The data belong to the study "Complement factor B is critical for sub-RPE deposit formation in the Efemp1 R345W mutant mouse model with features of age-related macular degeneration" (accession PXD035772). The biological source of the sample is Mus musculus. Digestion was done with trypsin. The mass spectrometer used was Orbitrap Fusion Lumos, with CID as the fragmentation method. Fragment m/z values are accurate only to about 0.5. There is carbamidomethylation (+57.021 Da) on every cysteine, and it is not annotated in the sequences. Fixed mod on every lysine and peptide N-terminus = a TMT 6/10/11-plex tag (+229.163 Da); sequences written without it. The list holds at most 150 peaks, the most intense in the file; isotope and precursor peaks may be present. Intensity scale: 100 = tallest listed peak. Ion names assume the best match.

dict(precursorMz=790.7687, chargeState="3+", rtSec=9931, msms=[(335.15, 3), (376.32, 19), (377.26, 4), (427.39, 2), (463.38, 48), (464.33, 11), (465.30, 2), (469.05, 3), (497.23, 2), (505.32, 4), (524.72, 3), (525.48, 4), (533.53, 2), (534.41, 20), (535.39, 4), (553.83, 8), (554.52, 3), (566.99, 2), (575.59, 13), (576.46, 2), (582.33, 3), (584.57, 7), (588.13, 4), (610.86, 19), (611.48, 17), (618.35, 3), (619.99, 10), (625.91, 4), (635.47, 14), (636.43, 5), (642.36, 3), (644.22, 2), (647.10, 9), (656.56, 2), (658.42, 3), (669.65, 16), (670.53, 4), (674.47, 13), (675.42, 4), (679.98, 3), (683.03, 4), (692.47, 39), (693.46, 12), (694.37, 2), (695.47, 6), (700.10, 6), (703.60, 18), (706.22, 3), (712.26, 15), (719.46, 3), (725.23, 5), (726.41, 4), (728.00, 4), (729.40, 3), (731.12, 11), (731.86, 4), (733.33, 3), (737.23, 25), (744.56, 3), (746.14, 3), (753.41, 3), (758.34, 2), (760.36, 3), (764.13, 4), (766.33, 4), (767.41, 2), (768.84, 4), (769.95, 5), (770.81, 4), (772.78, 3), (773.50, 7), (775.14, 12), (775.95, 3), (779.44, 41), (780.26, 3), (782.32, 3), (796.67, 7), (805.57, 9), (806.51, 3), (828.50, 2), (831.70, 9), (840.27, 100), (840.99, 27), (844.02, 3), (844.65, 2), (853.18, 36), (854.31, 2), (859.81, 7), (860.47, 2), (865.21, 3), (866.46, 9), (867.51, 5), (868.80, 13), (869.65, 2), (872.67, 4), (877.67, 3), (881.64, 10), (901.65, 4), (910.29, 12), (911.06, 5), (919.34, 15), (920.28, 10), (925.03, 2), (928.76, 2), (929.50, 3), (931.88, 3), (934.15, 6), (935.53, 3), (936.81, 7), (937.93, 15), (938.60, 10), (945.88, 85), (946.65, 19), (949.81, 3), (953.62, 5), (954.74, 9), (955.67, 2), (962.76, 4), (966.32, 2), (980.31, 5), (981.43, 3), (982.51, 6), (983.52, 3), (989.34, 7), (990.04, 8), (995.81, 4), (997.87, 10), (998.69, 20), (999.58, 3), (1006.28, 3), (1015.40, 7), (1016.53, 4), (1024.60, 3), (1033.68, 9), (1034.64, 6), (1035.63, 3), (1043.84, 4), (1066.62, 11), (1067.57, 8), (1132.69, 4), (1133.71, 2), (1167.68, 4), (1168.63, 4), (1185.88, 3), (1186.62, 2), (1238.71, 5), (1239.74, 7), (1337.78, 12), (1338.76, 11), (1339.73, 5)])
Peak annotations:
| m/z | ion |
|---|---|
| 376.32 | y1 |
| 463.38 | y2 |
| 534.41 | y3 |
| 635.47 | y4 |
| 692.47 | y5 |
| 805.57 | y6 |
| 1033.68 | y8 |
| 1132.69 | y9 |
| 866.46 | b6 |
| 953.62 | b7 |
| 1066.62 | b8 |
| 1167.68 | b9 |
| 1238.71 | b10 |
| 619.99 | b10++ |
| 1337.78 | b11 |
| 669.65 | b11++ |
| 840.27 | b14++ |
| 868.80 | b15++ |
| 954.74 | b17++ |
| 674.47 | y5-H2O |
| 935.53 | b7-H2O |
| 575.59 | b9-H2O++ |
| 610.86 | b10-H2O++ |
| 945.88 | b17-H2O++ |
| 505.32 | a3 |
| 919.34 | b16++ or y16++ |
| 377.26 | y1 isotope |
| 464.33 | y2 isotope |
| 535.39 | y3 isotope |
| 636.43 | y4 isotope |
| 693.46 | y5 isotope |
| 806.51 | y6 isotope |
| 867.51 | b6 isotope |
| 1034.64 | y8 isotope |
| 1067.57 | b8 isotope |
| 1133.71 | y9 isotope |
| 1338.76 | b11 isotope |
Best candidate: SDTGLYSITAVNNLGTASK - confident, 99%
PTMs: only the fixed ones | Theoretical neutral mass: 2369.2844 Da | Backbone bonds with an ion: 12 of 18 | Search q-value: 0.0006